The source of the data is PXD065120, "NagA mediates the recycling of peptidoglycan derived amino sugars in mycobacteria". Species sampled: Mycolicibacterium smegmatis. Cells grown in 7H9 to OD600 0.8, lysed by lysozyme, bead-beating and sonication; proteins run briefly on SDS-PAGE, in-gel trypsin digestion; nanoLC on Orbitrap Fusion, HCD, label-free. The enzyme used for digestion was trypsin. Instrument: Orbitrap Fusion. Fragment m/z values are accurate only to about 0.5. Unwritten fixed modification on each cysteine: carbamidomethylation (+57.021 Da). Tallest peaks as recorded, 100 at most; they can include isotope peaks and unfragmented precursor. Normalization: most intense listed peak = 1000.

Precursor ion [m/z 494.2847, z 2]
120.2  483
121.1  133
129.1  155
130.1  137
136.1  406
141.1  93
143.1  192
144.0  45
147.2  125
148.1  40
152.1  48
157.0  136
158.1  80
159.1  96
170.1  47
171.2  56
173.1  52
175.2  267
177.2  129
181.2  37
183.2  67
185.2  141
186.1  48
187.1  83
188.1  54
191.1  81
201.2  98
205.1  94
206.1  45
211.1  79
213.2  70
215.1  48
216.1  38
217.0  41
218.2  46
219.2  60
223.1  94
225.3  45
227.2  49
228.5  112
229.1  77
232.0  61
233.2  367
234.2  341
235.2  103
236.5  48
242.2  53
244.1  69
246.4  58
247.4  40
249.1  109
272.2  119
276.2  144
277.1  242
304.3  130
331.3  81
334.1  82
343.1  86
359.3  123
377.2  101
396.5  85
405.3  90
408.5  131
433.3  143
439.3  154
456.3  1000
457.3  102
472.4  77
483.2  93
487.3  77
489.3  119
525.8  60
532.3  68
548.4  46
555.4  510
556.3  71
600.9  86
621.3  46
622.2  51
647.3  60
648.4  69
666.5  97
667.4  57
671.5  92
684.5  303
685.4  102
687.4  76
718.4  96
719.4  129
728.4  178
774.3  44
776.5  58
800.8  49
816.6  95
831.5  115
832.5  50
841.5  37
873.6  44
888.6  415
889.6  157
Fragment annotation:
y1 +R	175.2
y3 +LA	359.3
y4 +P	456.3
y5 +V	555.4
y6 +E	684.5
y7 +F	831.5
y8 +G	888.6
b3 +VGF	304.3
b4 +E	433.3
b5 +V	532.3
y4-NH3	439.3
y6-H2O	666.5
a2	129.1
a3	276.2
a4	405.3
F immonium	120.2
y4 13C	457.3
y5 13C	556.3
y6 13C	685.4
y7 13C	832.5
y8 13C	889.6
Shortlist:
- VGFEVPLAR	0.99
Modifications: none
Monoisotopic mass: 986.5549 Da
Precursor mass error: -0.1 ppm
Share of listed intensity explained: 39%
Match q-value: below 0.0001
Protein match: Alanine and proline rich protein (MSMEG_0368, A0QPE3)
Residues: 352-360
Protein's organism: Mycolicibacterium smegmatis